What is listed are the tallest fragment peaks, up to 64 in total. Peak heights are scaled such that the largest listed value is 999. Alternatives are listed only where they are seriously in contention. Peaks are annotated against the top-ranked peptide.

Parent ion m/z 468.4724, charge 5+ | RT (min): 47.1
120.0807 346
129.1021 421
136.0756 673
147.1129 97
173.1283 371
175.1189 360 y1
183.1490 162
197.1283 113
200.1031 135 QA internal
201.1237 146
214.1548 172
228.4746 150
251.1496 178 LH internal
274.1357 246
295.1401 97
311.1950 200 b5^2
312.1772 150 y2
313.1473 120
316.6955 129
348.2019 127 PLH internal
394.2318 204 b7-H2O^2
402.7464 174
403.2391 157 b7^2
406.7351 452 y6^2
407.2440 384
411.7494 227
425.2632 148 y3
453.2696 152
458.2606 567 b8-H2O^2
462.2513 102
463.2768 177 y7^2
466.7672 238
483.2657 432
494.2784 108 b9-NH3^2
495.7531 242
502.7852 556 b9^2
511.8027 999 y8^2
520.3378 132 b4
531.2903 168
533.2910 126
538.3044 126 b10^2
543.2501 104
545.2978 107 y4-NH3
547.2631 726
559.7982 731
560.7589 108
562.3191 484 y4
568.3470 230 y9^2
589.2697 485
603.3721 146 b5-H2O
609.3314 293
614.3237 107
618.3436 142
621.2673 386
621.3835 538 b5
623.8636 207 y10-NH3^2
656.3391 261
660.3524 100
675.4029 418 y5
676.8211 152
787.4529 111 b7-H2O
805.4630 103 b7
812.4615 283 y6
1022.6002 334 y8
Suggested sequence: RLHLTPSQAAQLPLHLHLHR, probability 0.99
PTMs: none; Matched intensity: 46%; Source protein: Mitochondrial mRNA pseudouridine synthase RPUSD3 (RPUSD3, Q6P087); Protein positions: 297-316; Measured neutral mass: 2337.326 Da; Stretches of unproven order: R1-L4, P6-S7, Q8-A9

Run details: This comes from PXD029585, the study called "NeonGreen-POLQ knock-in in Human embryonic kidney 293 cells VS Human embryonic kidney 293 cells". This sample is of Homo sapiens origin. Conditions of this sample: strain: HEK-293T; material: nuclear extract; extract: mNeonGreen-Trap immunoprecipitation. Enzymatic digestion was performed using trypsin. Spectra from Orbitrap Exploris 480, fragmentation method HCD.